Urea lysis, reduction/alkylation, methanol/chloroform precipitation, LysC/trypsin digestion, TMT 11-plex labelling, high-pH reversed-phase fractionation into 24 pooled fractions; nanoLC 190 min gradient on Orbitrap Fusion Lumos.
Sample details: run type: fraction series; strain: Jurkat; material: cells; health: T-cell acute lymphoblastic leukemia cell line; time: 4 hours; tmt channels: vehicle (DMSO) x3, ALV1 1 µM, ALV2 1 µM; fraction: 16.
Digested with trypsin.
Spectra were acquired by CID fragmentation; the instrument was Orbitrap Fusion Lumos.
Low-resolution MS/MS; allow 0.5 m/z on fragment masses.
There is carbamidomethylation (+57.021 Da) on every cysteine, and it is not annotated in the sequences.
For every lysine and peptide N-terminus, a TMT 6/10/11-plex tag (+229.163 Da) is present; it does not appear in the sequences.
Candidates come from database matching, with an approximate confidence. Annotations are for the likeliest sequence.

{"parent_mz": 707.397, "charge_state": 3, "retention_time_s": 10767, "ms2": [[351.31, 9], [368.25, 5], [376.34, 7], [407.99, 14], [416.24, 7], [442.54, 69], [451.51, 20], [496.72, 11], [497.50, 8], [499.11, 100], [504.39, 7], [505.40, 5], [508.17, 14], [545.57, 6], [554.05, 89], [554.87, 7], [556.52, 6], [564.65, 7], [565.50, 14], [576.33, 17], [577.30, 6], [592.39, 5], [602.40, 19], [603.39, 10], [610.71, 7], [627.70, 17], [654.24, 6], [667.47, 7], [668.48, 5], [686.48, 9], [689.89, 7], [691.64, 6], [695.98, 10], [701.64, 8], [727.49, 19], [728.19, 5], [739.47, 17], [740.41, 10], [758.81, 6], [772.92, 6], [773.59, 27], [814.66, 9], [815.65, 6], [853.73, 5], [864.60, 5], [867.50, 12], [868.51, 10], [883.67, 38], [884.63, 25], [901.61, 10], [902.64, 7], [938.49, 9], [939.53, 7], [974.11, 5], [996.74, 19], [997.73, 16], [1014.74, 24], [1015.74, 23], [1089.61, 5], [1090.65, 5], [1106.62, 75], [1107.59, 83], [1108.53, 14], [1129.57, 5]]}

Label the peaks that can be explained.
416.24 = y3 +LQR | 576.33 = y4 +C | 739.47 = y5 +Y | 867.50 = y6 +Q | 938.49 = y7 +A | 1106.62 = y9 +PA | 554.05 = y9 2+ | 602.40 = b4 | 351.31 = b5 2+ +V | 814.66 = b6 +L | 407.99 = b6 2+ | 901.61 = b7 +S | 451.51 = b7 2+ | 1014.74 = b8 +L | 508.17 = b8 2+ | 556.52 = b9 2+ +P | 627.70 = b11 2+ +AA | 691.64 = b12 2+ +Q | 772.92 = b13 2+ +Y | 1089.61 = y9-NH3 | 883.67 = b7-H2O | 996.74 = b8-H2O | 499.11 = b8-H2O 2+ | 577.30 = y4 13C | 740.41 = y5 13C | 884.63 = b7-H2O 13C | 902.64 = b7 13C

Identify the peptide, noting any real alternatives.
TASLVLSLPAAQYCLQR
Posterior probability: 0.99

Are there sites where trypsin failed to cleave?
No missed sites.

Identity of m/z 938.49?
m/z 938.49, ion y7, the last 7 residues (AQYCLQR), charge 1+.

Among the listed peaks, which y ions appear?
y3, y4, y5, y6, y7 and y9.

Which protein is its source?
TraB domain-containing protein (TRABD, Q9H4I3), residues 353 to 369.